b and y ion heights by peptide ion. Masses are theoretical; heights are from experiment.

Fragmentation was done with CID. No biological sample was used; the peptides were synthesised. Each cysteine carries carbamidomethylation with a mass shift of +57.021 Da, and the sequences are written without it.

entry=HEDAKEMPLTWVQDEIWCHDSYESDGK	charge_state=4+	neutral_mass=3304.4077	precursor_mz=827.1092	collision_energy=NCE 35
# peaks
267.109,6 b2
268.122,3 y5++
313.473,3 b8+++
319.161,2 y3
346.477,5 y9+++
351.167,2 b9+++
355.659,5 b6++
382.136,10 b3
384.850,2 b10+++
393.169,2 y7++
399.821,1 y10+++
406.193,11 y4
421.179,7 b7++
446.876,2 b11+++
453.173,13 b4
461.847,3 y11+++
469.705,8 b8++
499.542,6 y12+++
519.212,5 y9++
522.585,2 b13+++
526.247,22 b9++
535.236,7 y5
542.556,9 y13+++
560.928,4 b14+++
576.771,21 b10++
581.268,11 b5
599.227,18 y10++
623.585,6 y15+++
641.637,9 b16+++
656.607,8 y16+++
669.811,27 b11++
692.267,44 y11++
698.299,21 y6
703.663,10 b17+++
710.310,24 b6
718.634,15 y17+++
719.345,32 b12++
748.809,31 y12++
752.316,34 y18+++
757.007,20 b18+++
783.375,29 b13++
785.331,42 y7
790.011,33 y19+++
802.693,28 b19+++
813.330,71 y13++
840.888,17 b14++
841.351,51 b7
866.042,11 y21+++
870.046,11 b21+++
870.844,29 y14++
900.358,24 y8
905.409,31 b15++
909.056,8 y22+++
924.400,18 b22+++
934.873,60 y15++
938.404,16 b8
951.755,13 y23+++
961.951,34 b16++
967.415,25 b23+++
975.434,38 y24+++
984.407,93 y16++
996.425,14 b24+++
1013.776,29 y25+++
1034.768,16 b25+++
1037.417,29 y9
1051.488,26 b9
1053.775,16 b26+++
1054.991,23 b17++
1056.790,15 y26+++
1077.447,100 y17++
1127.971,46 y18++
1135.006,24 b18++
1152.535,16 b10
1184.513,20 y19++
1197.448,18 y10
1233.039,50 y20++
1261.049,2 b20++
1298.560,6 y21++
1304.565,4 b21++
1338.615,3 b11
1363.081,5 y22++
1383.527,14 y11
1386.097,8 b22++
1437.683,3 b12
1494.134,2 b24++
1496.611,3 y12

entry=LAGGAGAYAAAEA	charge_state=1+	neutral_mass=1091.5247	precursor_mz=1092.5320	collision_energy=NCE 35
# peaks
498.267,3 b7
595.272,6 y6
661.330,8 b8
723.331,2 y8
732.367,18 b9
803.405,31 b10
851.389,2 y10
874.442,45 b11
908.411,14 y11
1003.484,100 b12

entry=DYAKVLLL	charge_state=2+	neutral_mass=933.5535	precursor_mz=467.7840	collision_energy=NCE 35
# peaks
132.102,1 y1
245.186,18 y2
279.098,39 b2
350.135,12 b3
358.270,3 y3
402.237,22 b7++
410.271,3 y7++
457.338,6 y4
478.230,3 b4
577.298,4 b5
585.433,19 y5
656.471,100 y6
690.382,30 b6
803.466,77 b7

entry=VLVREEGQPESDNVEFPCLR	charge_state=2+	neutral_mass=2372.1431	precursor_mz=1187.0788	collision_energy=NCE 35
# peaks
468.329,4 b4
545.286,10 y4
569.299,3 b10++
597.372,4 b5
692.355,38 y5
726.414,22 b6
727.350,4 b13++
783.436,4 b7
821.397,6 y6
911.495,17 b8
920.466,4 y7
1008.547,4 b9
1031.468,4 y17++
1034.509,98 y8
1043.481,1 b18++
1081.003,3 y18++
1137.590,22 b10
1149.536,5 y9
1224.622,2 b11
1236.568,23 y10
1339.649,100 b12
1365.610,2 y11
1453.692,4 b13
1462.663,31 y12
1552.760,5 b14
1647.743,23 y14
1681.803,31 b15
1776.786,4 y15
1828.871,13 b16
1905.828,3 y16

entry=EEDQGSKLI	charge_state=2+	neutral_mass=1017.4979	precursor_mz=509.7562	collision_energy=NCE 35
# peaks
230.660,1 y4++
245.186,58 y2
259.092,9 b2
323.200,5 y6++
373.281,100 y3
374.119,21 b3
380.714,22 y7++
387.667,11 b7++
444.209,48 b8++
445.235,6 y8++
460.313,33 y4
517.334,74 y5
559.199,2 b5
645.393,13 y6
646.231,12 b6
760.420,28 y7
774.326,26 b7
887.411,27 b8
889.463,2 y8

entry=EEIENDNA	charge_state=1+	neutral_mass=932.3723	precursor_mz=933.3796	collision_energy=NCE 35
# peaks
372.177,5 b3
433.168,34 y4
501.219,7 b4
562.210,59 y5
615.262,20 b5
675.294,76 y6
730.289,97 b6
804.337,7 y7
844.332,100 b7

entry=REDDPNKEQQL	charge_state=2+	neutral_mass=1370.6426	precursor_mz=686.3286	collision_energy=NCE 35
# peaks
286.151,3 b2
401.178,15 b3
428.730,1 y7++
516.205,100 b4
517.262,14 y4
543.757,1 y9++
556.752,4 b9++
613.258,3 b5
620.781,10 b10++
645.357,2 y5
727.301,7 b6
759.400,1 y6
855.396,12 b7
856.452,61 y7
971.479,6 y8
984.438,7 b8
1086.506,2 y9
1112.497,9 b9

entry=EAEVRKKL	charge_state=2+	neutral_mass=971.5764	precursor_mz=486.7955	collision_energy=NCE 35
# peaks
201.087,4 b2
260.197,15 y2
322.234,7 y5++
357.201,15 b6++
386.756,9 y6++
388.292,4 y3
421.248,100 b7++
422.274,35 y7++
429.198,3 b4
544.393,7 y4
585.299,5 b5
643.461,12 y5
713.394,28 b6
772.504,4 y6
841.489,5 b7
843.541,4 y7

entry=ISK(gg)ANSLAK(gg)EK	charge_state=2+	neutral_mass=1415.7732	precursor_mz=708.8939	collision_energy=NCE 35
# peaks
276.155,5 y2
314.674,5 b5++
443.261,16 b3
514.298,14 b4
518.293,22 y3
571.320,3 b9++
589.330,30 y4
608.836,63 y9++
628.341,11 b5
635.841,6 b10++
652.352,100 y10++
702.414,10 y5
789.446,28 y6
828.457,11 b7
899.495,14 b8
903.489,48 y7
974.527,60 y8
1141.632,10 b9
1216.664,2 y9
1270.675,8 b10

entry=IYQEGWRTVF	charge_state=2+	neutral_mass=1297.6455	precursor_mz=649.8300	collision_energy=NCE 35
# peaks
265.155,2 y2
277.155,5 b2
405.213,5 b3
467.233,5 b7++
511.756,12 y8++
517.756,16 b8++
522.303,11 y4
534.256,5 b4
567.291,100 b9++
591.277,4 b5
593.288,7 y9++
708.383,4 y5
765.404,10 y6
777.357,6 b6
894.447,9 y7
933.458,8 b7
1022.505,7 y8
1034.505,5 b8
1133.574,8 b9

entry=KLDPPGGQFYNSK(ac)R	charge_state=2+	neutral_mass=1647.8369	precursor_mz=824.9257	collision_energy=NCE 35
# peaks
357.213,10 b3
598.296,5 y10++
646.823,100 y11++
704.336,3 y12++
709.363,1 y5
737.870,1 b13++
760.878,5 y13++
793.420,2 b8
856.431,2 y6
1098.533,2 y9
1195.585,4 y10
1292.638,38 y11
1407.665,1 y12

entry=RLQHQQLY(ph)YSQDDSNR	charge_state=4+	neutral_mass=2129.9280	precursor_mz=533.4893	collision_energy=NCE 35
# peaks
175.119,2 y1
289.162,4 y2
303.628,8 y5++
332.188,2 b5++
367.657,20 y6++
376.194,22 y3
383.185,2 b8+++
396.217,2 b6++
411.173,2 y7++
437.540,3 b9+++
452.759,6 b7++
466.550,32 b10+++
491.221,39 y4
492.704,11 y8++
509.236,35 b11+++
535.310,1 b4
547.579,38 b12+++
574.274,26 b8++
585.921,16 b13+++
606.248,78 y5
614.932,4 b14+++
652.946,1 b15+++
655.806,100 b9++
663.369,1 b5
699.322,51 b10++
734.306,4 y6
763.351,18 b11++
821.338,5 y7